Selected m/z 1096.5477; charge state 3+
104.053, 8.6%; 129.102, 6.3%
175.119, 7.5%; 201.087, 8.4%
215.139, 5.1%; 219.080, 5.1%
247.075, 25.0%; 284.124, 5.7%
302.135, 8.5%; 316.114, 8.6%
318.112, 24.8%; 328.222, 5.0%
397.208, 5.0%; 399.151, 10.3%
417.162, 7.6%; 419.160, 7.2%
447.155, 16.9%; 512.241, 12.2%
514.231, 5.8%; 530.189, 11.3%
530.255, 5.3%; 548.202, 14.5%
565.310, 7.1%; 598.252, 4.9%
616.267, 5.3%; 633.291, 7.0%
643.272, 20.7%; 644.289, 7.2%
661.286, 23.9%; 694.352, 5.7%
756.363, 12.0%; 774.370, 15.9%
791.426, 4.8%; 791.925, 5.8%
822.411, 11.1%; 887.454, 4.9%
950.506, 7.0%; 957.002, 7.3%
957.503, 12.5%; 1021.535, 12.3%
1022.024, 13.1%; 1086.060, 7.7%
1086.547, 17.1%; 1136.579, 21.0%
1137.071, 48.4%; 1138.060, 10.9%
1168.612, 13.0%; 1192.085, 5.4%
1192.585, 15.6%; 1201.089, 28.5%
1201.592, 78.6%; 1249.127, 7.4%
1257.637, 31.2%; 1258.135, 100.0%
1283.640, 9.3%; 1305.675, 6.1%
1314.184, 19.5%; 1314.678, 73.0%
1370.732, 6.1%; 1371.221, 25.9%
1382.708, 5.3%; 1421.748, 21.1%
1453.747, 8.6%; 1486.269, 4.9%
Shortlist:
  MDAETLLLETEESMLKAVDFAKQEFSGVR | 99%
Modified residues: none
Elemental formula: C143H231N35O49S2
Calculated monoisotopic mass: 3286.6101 Da
Bonds covered: 19 of 28
Organism: Akkermansia muciniphila
Measured neutral mass: 3286.621 Da
Stretches of unproven order: M1-D2, E9-E12, S13-L15, F25-V28
Fragment ions: [(175.119, "y1+"), (565.310, "y5+"), (694.352, "y6+"), (822.411, "y7+"), (950.506, "y8+"), (1021.535, "y9+"), (1168.612, "y10+"), (1283.640, "y11+"), (1382.708, "y12+"), (1453.747, "y13+"), (791.426, "y14++"), (957.002, "y17++"), (1201.089, "y21++"), (1257.637, "y22++"), (1314.184, "y23++"), (247.075, "b2+"), (318.112, "b3+"), (447.155, "b4+"), (548.202, "b5+"), (661.286, "b6+"), (774.370, "b7+"), (887.454, "b8+"), (1192.085, "y21-H2O++"), (1192.585, "y21-NH3++"), (1249.127, "y22-NH3++"), (530.189, "b5-H2O+"), (643.272, "b6-H2O+"), (756.363, "b7-H2O+"), (219.080, "a2+"), (419.160, "a4+"), (633.291, "a6+"), (201.087, "internal AE"), (215.139, "internal TL"), (284.124, "internal AET-H2O"), (302.135, "internal AET"), (316.114, "internal DAE"), (328.222, "internal TLL"), (417.162, "internal DAET"), (104.053, "imm(M)"), (791.925, "y14++ isotope"), (957.503, "y17++ isotope"), (1201.592, "y21++ isotope")]

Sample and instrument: Taxonomy: Akkermansia muciniphila ATCC BAA-835. Conditions of this sample: strain: MucT (ATCC BAA-835); material: cells; medium: basal medium; treatment: vehicle control; time: 21 h. Proteolysis: trypsin. Spectra were acquired by HCD fragmentation; the instrument was Orbitrap Exploris 480.